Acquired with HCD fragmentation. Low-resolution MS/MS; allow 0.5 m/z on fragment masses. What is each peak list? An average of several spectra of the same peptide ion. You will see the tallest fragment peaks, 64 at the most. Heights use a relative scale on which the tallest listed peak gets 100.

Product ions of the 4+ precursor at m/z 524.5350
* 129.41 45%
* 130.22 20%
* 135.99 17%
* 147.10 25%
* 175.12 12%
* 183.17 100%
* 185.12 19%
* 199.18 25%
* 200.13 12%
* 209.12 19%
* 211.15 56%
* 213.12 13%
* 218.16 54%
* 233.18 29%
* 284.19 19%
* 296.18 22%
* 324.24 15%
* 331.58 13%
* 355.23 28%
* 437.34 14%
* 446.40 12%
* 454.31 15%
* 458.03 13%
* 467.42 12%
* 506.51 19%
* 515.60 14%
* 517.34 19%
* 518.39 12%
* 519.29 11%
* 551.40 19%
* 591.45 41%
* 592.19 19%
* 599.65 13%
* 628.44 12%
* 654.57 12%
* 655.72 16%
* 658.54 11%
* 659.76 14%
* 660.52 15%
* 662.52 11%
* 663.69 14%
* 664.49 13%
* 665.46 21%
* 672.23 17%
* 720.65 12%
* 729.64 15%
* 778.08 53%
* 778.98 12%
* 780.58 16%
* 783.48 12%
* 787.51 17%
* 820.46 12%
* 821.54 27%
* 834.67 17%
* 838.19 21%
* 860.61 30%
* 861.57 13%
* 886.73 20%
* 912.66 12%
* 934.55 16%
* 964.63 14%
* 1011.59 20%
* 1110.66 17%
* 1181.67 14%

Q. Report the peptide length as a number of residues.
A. 20 amino acid residues.

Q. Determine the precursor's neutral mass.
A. First m/z − 1.00728, then × 4: 2094.111 Da.

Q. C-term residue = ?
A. K = lysine.

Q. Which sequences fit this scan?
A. PILPDAAVHAVVEEHALDAK
Confidence: 99%

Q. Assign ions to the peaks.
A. 147.10 y1 | 218.16 y2 | 446.40 y4 | 517.34 y5 | 783.48 y7 | 1011.59 y9 | 506.51 y9++ | 1110.66 y10 | 1181.67 y11 | 591.45 y11++ | 659.76 y12++ | 780.58 y15++ | 838.19 y16++ | 886.73 y17++ | 211.15 b2 | 324.24 b3 | 458.03 b9++ | 183.17 a2 | 296.18 a3

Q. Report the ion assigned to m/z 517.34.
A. m/z 517.34 is labelled y5, which refers to the last 5 residues (ALDAK), charge 1+.

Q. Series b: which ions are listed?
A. b2, b3 and b9.